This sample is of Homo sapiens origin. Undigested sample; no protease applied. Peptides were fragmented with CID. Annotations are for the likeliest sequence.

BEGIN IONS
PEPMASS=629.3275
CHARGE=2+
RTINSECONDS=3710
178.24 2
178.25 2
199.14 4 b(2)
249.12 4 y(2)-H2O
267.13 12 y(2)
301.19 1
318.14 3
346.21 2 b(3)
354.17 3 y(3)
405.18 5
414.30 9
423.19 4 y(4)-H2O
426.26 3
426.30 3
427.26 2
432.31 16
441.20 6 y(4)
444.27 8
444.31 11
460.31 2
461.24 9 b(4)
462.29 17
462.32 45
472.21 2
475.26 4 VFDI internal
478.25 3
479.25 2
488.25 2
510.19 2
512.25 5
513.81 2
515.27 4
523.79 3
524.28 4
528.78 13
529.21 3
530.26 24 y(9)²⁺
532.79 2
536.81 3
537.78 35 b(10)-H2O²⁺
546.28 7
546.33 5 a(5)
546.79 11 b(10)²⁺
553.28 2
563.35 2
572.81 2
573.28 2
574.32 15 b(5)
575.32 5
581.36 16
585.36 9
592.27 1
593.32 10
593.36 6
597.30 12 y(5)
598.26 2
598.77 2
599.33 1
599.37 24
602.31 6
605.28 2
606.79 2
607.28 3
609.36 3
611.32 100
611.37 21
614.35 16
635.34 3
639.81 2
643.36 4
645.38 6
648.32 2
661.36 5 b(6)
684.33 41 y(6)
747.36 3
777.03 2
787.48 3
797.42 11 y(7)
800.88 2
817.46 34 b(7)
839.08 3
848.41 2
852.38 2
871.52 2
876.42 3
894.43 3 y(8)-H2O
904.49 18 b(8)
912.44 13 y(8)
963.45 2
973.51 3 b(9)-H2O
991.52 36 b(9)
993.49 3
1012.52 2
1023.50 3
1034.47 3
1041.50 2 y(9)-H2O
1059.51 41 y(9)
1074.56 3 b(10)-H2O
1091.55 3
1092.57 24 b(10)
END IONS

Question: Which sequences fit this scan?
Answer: VVFDISRSSTF, high

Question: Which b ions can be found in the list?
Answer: b2, b3, b4, b5, b6, b7, b8, b9 and b10.

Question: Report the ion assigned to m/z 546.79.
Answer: The peak at m/z 546.79 comes from b(10)²⁺, that is, the first 10 residues (VVFDISRSST), charge 2+.